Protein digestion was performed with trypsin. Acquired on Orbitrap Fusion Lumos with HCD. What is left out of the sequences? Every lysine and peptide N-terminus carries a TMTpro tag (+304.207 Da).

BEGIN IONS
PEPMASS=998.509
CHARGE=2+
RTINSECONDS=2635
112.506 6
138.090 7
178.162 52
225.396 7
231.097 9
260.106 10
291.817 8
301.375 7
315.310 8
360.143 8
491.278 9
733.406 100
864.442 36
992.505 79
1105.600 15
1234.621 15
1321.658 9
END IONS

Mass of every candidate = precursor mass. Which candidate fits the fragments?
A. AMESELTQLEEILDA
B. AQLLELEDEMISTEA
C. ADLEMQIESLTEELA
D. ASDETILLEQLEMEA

Which one? C, ADLEMQIESLTEELA. Totals of matched b and y ions: 0 for A, 0 for B, 7 for C and 0 for D.

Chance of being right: 99%
Peak identities: b2 491.278 | b4 733.406 | b5 864.442 | b6 992.505 | b7 1105.600 | b8 1234.621 | b9 1321.658 | int. TE 231.097 | int. MQ 260.106